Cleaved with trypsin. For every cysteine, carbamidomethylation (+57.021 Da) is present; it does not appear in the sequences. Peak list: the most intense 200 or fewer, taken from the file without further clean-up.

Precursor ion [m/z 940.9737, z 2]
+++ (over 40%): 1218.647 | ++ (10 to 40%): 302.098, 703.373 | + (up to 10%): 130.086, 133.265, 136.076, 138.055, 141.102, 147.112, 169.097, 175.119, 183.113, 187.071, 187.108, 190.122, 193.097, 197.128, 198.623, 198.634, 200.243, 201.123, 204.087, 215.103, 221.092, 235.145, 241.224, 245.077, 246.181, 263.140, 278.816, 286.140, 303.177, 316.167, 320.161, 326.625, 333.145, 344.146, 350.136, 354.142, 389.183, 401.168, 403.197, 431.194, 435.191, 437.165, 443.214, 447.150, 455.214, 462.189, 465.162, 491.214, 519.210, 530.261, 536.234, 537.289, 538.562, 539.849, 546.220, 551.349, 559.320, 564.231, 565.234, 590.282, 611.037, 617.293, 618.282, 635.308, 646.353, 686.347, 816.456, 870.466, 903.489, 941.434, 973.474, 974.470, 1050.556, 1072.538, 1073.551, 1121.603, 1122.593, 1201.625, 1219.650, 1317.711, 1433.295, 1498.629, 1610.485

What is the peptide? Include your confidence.
VDEGYVPAFSLGSGQQVK
Match confidence: 99%

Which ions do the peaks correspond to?
147.112 -> y1, 246.181 -> y2, 559.320 -> y5, 646.353 -> y6, 703.373 -> y7, 816.456 -> y8, 903.489 -> y9, 1050.556 -> y10, 1121.603 -> y11, 1218.647 -> y12, 1317.711 -> y13, 215.103 -> b2, 344.146 -> b3, 401.168 -> b4, 564.231 -> b5, 130.086 -> y1-NH3, 686.347 -> y7-NH3, 1201.625 -> y12-NH3, 546.220 -> b5-H2O, 187.108 -> a2, 536.234 -> a5, 141.102 -> PA-CO internal, 169.097 -> PA internal, 183.113 -> SL-H2O internal, 187.071 -> EG internal, 193.097 -> GY-CO internal, 197.128 -> VP internal, 201.123 -> SL internal, 221.092 -> GY internal, 235.145 -> YV-CO internal, 245.077 -> DE internal, 263.140 -> YV internal, 302.098 -> DEG internal, 316.167 -> PAF internal, 320.161 -> GYV internal, 350.136 -> EGY internal, 403.197 -> PAFS internal, 465.162 -> DEGY internal, 136.076 -> Y immonium, 565.234 -> b5 13C, 1219.650 -> y12 13C

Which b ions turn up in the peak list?
b2, b3, b4 and b5.

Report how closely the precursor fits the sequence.
The calculated m/z equals 940.9731; accordingly, the error equals +0.7 ppm.

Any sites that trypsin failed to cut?
None were missed.

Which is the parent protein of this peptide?
Ryanodine receptor related (A0A3Q0KS03), residues 1248 to 1265 (other genes whose proteins hold it: 1).